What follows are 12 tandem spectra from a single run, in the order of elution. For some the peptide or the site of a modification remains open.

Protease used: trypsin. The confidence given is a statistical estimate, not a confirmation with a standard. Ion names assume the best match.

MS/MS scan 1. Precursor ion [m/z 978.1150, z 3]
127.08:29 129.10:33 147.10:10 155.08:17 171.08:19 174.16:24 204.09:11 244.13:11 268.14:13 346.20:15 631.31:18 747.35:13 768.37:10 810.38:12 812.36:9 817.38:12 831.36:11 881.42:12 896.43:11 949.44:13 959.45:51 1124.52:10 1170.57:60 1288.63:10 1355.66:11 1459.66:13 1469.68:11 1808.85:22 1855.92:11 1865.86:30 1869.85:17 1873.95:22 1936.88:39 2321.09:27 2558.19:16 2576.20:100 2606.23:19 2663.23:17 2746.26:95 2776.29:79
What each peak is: y7 = 631.31 | y9 = 817.38 | y13 = 1170.57 | y15 = 1355.66 | y20 = 1808.85 | y21 = 1865.86 | y22 = 1936.88 | y29 = 2576.20 | y29++ = 1288.63 | y31 = 2746.26 | b13 = 1124.52 | y1-H2O = 129.10 | y20-NH3++ = 896.43 | y29-H2O = 2558.19 | b10-H2O = 831.36 | internal GP = 155.08
Proposed sequence: GEP(ox)GPP(ox)GPAGFAGPP(ox)GADGQPGAKGEP(ox)GDAGAK, 30%
Precursor neutral mass: 2931.323 Da

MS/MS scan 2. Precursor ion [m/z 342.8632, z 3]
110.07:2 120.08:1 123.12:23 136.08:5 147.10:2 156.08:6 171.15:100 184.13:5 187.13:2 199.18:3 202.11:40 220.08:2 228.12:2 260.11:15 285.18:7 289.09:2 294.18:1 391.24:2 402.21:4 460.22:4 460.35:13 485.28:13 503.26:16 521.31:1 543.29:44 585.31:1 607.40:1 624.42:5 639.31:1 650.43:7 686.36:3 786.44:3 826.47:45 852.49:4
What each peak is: -
Proposed sequence: no reliable match
Precursor neutral mass: 1025.568 Da

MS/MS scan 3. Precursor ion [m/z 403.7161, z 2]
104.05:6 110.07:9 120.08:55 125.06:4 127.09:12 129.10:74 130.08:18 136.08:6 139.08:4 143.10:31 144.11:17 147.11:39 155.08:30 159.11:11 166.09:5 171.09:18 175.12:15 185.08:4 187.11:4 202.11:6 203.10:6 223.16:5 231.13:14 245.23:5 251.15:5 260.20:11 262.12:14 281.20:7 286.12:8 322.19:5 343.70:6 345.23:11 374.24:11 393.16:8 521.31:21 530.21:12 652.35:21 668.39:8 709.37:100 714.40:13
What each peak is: y1 = 147.11 | y2 = 260.20 | y3 = 374.24 | y4 = 521.31 | y5 = 652.35 | y6 = 709.37 | b2 = 155.08 | b3 = 286.12 | y1-H2O = 129.10 | y1-NH3 = 130.08 | b5-NH3 = 530.21 | a2 = 127.09 | internal FN = 262.12 | internal MFN = 393.16 | imm. M = 104.05 | imm. F = 120.08
Proposed sequence: PGMFNLK, 99%
Bonds covered: 6 of 6
Precursor neutral mass: 805.418 Da

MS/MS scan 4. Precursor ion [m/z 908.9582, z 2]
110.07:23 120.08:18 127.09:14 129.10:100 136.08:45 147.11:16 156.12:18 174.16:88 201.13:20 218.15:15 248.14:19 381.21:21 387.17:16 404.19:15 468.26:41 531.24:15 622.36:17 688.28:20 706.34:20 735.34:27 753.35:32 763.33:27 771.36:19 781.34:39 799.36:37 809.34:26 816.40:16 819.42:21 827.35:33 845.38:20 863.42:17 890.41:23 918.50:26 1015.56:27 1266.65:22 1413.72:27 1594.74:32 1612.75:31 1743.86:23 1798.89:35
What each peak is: y1 = 147.11 | y2 = 218.15 | y3 = 381.21 | y6 = 622.36 | y9 = 918.50 | y10 = 1015.56 | y13 = 1266.65 | y14 = 1413.72 | b3 = 404.19 | y1-H2O = 129.10 | b3-NH3 = 387.17 | b6-NH3 = 688.28 | a2 = 248.14 | imm. F = 120.08 | imm. Y = 136.08
Proposed sequence: QFQFD(-h2o)GPPPQAGAIYAK, 85%
Bonds covered: 8 of 16
Precursor neutral mass: 1815.902 Da

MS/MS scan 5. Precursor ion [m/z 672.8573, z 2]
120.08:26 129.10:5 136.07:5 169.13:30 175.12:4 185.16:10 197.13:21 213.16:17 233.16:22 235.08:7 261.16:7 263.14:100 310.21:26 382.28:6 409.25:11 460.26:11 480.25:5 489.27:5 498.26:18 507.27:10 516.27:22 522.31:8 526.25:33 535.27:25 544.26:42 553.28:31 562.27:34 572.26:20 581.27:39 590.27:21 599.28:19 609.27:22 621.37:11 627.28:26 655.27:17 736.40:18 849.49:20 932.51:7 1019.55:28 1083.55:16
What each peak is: y1 = 175.12 | y4 = 522.31 | y5 = 621.37 | y6 = 736.40 | y7 = 849.49 | y9 = 1083.55 | b2 = 261.16 | y9-CH4SO = 1019.55 | a2 = 233.16 | imm. F = 120.08
Proposed sequence: FLSM(ox)LDVIFSR as its M+1 isotope, 95%
Bonds covered: 6 of 10
Precursor neutral mass: 1343.700 Da (M+1 peak)

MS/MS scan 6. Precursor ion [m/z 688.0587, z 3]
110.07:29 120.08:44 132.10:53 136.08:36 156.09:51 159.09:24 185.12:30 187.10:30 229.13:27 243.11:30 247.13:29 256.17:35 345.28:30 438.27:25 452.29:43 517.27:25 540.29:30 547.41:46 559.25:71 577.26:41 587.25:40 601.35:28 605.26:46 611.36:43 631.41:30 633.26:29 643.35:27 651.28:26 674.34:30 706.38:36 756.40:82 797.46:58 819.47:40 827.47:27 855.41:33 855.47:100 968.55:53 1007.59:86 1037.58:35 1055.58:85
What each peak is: y8 = 797.46 | y10 = 1007.59 | b7 = 756.40 | b8 = 855.47 | b9 = 968.55 | b10 = 1055.58 | b10-H2O = 1037.58 | a8 = 827.47 | internal ALA = 256.17 | imm. H = 110.07
Proposed sequence: SSTRPNLVLSPLSVALALSH, 90%
Bonds covered: 5 of 19
Precursor neutral mass: 2061.154 Da
Cleavage: one end was not made by the enzyme

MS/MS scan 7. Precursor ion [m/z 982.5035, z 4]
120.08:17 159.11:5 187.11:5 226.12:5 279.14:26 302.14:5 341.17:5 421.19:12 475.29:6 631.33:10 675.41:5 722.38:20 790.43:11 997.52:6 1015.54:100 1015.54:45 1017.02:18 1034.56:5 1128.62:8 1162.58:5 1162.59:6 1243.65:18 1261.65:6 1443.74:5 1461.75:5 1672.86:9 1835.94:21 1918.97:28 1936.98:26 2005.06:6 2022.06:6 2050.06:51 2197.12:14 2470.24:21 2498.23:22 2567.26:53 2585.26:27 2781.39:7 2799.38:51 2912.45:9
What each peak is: y4 = 475.29 | y6 = 675.41 | y7 = 790.43 | y9 = 1015.54 | y10 = 1128.62 | y11 = 1243.65 | y31+++ = 1162.58 | b9 = 1034.56 | b15 = 1672.86 | b16 = 1835.94 | b17 = 1936.98 | b18 = 2050.06 | b19 = 2197.12 | b22 = 2498.23 | b23 = 2585.26 | b25 = 2799.38 | b26 = 2912.45 | y9-H2O = 997.52 | b17-H2O = 1918.97 | b18-NH3++ = 1017.02 | b23-H2O = 2567.26 | a18 = 2022.06 | a22 = 2470.24 | internal PQ = 226.12 | internal SVD = 302.14 | imm. F = 120.08
Proposed sequence: LVQTVHDLQGTITHEYTLFN(-nh3)GFSVDLPQDTVNTLK, 30%
Precursor neutral mass: 3925.985 Da

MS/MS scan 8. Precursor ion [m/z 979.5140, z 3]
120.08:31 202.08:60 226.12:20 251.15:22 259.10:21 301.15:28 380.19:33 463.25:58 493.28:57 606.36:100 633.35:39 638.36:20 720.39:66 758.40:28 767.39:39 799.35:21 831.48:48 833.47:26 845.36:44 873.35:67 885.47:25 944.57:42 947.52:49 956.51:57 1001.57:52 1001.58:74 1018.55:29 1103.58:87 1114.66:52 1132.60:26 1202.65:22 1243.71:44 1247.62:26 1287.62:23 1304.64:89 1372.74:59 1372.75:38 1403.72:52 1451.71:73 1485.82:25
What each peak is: y4 = 463.25 | y6 = 633.35 | y7 = 720.39 | y8 = 833.47 | y9 = 947.52 | y10 = 1018.55 | y11 = 1132.60 | y12 = 1247.62 | y13 = 1304.64 | y14 = 1451.71 | b2 = 251.15 | b3 = 380.19 | b4 = 493.28 | b5 = 606.36 | b7 = 831.48 | b8 = 944.57 | b9 = 1001.58 | b10 = 1114.66 | b11 = 1243.71 | b12 = 1372.75 | b13 = 1485.82 | y13-NH3 = 1287.62 | y26-NH3++ = 1403.72 | internal PQ = 226.12 | imm. F = 120.08
Proposed sequence: LHEILPQLGIEEIFGDNANLSGITNTK, 99%
Bonds covered: 20 of 26
Precursor neutral mass: 2935.520 Da

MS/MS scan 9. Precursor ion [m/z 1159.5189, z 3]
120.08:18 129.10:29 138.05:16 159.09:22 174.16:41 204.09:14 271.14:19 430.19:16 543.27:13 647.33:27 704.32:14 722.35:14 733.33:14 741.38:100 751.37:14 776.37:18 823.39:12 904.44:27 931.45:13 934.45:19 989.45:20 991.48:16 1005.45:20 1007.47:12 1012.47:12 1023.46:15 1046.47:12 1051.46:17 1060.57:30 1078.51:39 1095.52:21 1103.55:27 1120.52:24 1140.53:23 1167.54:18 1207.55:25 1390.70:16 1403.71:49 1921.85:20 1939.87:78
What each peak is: y4 = 430.19 | y5 = 543.27 | y7 = 741.38 | y8 = 904.44 | y9 = 991.48 | y10 = 1078.51 | y11 = 1207.55 | y18 = 1939.87 | b7 = 722.35 | b9 = 1007.47 | y1-H2O = 129.10 | y18-H2O = 1921.85 | b7-H2O = 704.32 | b10-H2O = 1046.47 | imm. F = 120.08 | imm. W = 159.09
Proposed sequence: GSTDITFWVGETGWPTDGTNFESSYPTLDN(-nh3)AK, 40%
Precursor neutral mass: 3475.535 Da

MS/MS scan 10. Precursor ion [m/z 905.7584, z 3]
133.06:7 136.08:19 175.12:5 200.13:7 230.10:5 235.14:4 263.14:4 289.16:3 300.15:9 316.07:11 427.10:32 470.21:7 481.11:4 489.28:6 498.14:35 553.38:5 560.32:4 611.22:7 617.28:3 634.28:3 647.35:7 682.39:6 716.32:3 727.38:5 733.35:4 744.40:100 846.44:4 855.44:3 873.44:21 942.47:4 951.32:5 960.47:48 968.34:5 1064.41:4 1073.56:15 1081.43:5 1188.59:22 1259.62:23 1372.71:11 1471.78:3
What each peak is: y1 = 175.12 | y2 = 289.16 | y4 = 489.28 | y5 = 560.32 | y7 = 744.40 | y8 = 873.44 | y9 = 960.47 | y10 = 1073.56 | y11 = 1188.59 | y12 = 1259.62 | y13 = 1372.71 | y14 = 1471.78 | b3 = 427.10 | b4 = 498.14 | b5 = 611.22 | b9 = 968.34 | b10 = 1081.43 | y7-NH3 = 727.38 | y8-H2O = 855.44 | y9-H2O = 942.47 | b4-NH3 = 481.11 | b9-NH3 = 951.32 | b10-NH3 = 1064.41 | internal YV = 263.14 | imm. Y = 136.08
Proposed sequence: C(triox)M(ox)QALNDAGIYVIADLSEPSASINR, 90%
Bonds covered: 17 of 24
Precursor neutral mass: 2714.253 Da

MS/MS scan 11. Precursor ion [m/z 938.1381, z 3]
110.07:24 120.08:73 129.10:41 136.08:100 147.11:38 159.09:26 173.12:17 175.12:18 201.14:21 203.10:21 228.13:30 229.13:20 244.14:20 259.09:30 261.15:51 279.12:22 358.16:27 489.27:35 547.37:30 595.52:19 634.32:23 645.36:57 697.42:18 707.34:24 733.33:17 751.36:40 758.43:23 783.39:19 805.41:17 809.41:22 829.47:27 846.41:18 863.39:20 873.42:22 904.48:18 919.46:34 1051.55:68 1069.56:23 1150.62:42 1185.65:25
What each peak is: y1 = 147.11 | y4 = 489.27 | y6 = 645.36 | y7 = 758.43 | y8 = 829.47 | y11 = 1185.65 | b2 = 259.09 | b3 = 358.16 | b5 = 634.32 | y1-H2O = 129.10 | y10-NH3 = 1069.56 | imm. Y = 136.08
Proposed sequence: EEVYITEYLNLEEVQEALGVEVNK as its M+2 isotope, 85%; or EEVYITEYLN(deam)LEEVQEALGVEVNK as its M+1 isotope, 5%
Bonds covered: 9 of 23
Precursor neutral mass: 2811.392 Da (M+2 peak)

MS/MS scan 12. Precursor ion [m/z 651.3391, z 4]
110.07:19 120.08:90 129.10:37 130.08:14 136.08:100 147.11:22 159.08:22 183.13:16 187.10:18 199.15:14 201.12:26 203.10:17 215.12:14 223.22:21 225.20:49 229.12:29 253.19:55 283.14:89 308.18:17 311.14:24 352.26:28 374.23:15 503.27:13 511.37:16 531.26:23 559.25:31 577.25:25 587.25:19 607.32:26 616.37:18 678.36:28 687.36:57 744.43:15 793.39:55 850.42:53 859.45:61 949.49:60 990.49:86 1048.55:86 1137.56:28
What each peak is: y5 = 607.32 | y6 = 678.36 | y7 = 793.39 | y10 = 1048.55 | a2 = 201.12 | imm. H = 110.07 | imm. F = 120.08 | imm. Y = 136.08
Proposed sequence: LDASYDLELLLGHLGVVDAFQQGK as its M+1 isotope, 60%
Precursor neutral mass: 2601.327 Da (M+1 peak)